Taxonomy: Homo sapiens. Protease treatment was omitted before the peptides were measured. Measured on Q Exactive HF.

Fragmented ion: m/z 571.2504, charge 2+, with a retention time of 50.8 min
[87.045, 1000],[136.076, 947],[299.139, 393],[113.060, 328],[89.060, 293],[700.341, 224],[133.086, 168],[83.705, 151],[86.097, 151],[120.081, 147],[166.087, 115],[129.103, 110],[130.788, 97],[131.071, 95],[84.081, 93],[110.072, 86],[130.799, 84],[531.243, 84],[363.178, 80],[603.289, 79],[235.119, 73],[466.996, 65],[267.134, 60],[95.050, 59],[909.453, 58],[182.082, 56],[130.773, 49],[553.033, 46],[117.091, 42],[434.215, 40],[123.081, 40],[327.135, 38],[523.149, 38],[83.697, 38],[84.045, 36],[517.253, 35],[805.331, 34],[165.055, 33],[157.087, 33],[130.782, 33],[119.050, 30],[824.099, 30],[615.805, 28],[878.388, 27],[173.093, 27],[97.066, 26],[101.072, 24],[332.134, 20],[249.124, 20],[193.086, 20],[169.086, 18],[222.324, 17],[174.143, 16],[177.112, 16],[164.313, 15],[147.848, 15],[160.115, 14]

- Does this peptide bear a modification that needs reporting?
  No, there is none to report.

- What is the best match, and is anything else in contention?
  YYDPHQATF
Estimated confidence: 99%

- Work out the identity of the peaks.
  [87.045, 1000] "unassigned",[136.076, 947] "imm(Y)",[299.139, 393] "a2",[113.060, 328] "unassigned",[89.060, 293] "unassigned",[700.341, 224] "y6",[133.086, 168] "unassigned",[83.705, 151] "unassigned",[86.097, 151] "unassigned",[120.081, 147] "imm(F)",[166.087, 115] "y1",[129.103, 110] "unassigned",[130.788, 97] "unassigned",[131.071, 95] "unassigned",[84.081, 93] "unassigned",[110.072, 86] "imm(H)",[130.799, 84] "unassigned",[531.243, 84] "unassigned",[363.178, 80] "internal-PHQ",[603.289, 79] "y5",[235.119, 73] "unassigned",[466.996, 65] "unassigned",[267.134, 60] "y2",[95.050, 59] "unassigned",[909.453, 58] "unassigned",[182.082, 56] "unassigned",[130.773, 49] "unassigned",[553.033, 46] "unassigned",[117.091, 42] "unassigned",[434.215, 40] "internal-PHQA",[123.081, 40] "unassigned",[327.135, 38] "b2",[523.149, 38] "unassigned",[83.697, 38] "unassigned",[84.045, 36] "imm(Q-NH3)",[517.253, 35] "unassigned",[805.331, 34] "unassigned",[165.055, 33] "unassigned",[157.087, 33] "unassigned",[130.782, 33] "unassigned",[119.050, 30] "unassigned",[824.099, 30] "unassigned",[615.805, 28] "unassigned",[878.388, 27] "unassigned",[173.093, 27] "unassigned",[97.066, 26] "unassigned",[101.072, 24] "imm(Q)",[332.134, 20] "unassigned",[249.124, 20] "y2-H2O",[193.086, 20] "unassigned",[169.086, 18] "unassigned",[222.324, 17] "unassigned",[174.143, 16] "unassigned",[177.112, 16] "unassigned",[164.313, 15] "unassigned",[147.848, 15] "unassigned",[160.115, 14] "unassigned"

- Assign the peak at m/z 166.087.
  The ion y1 gives the peak at m/z 166.087; it corresponds to the last residue (F), charge 1+.

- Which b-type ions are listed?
  b2.

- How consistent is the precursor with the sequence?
  The theoretical m/z is 571.2511, which gives an error of -1.2 ppm.

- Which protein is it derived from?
  Pecanex-like protein 1 (PCNX1, Q96RV3), residues 22 to 30.